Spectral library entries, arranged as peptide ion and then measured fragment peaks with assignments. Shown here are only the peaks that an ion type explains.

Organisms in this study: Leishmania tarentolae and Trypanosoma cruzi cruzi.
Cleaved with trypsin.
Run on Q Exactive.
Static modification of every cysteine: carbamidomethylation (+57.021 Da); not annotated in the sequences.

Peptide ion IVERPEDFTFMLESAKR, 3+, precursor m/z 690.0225
<peaks>
(175.119) 74 (y(1))
(185.164) 35 (a(2))
(213.160) 25 (b(2))
(461.284) 59 (y(4))
(590.325) 100 (y(5))
(703.407) 96 (y(6))
(834.453) 81 (y(7))
(839.436) 41 (b(7))
(981.525) 33 (y(8))
(986.501) 36 (b(8))
(1069.540) 34 (b(9)-H2O)
(1234.606) 38 (b(10))
</peaks>
Conf.: 99%

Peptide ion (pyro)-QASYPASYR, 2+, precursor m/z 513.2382
<peaks>
(112.087) 1 (Imm-R-NH3)
(136.076) 100 (Imm-Y)
(141.102) 3 (internal PA-CO)
(155.082) 1 (a(2))
(169.097) 3 (internal PA)
(175.119) 6 (y(1))
(183.077) 2 (b(2))
(223.108) 12 (internal SY-CO)
(242.114) 1 (a(3))
(251.102) 1 (internal SY)
(252.097) 1 (b(3)-H2O)
(256.128) 2 (internal PAS)
(270.108) 3 (b(3))
(297.156) 1 (y(5)(2+))
(338.183) 2 (y(2))
(405.175) 3 (a(4))
(408.189) 1 (y(3)-NH3)
(415.161) 1 (b(4)-H2O)
(425.215) 6 (y(3))
(433.172) 1 (b(4))
(496.252) 10 (y(4))
(575.290) 1 (y(5)-H2O)
(576.275) 3 (y(5)-NH3)
(593.304) 59 (y(5))
(756.366) 1 (y(6))
</peaks>
Conf.: 99%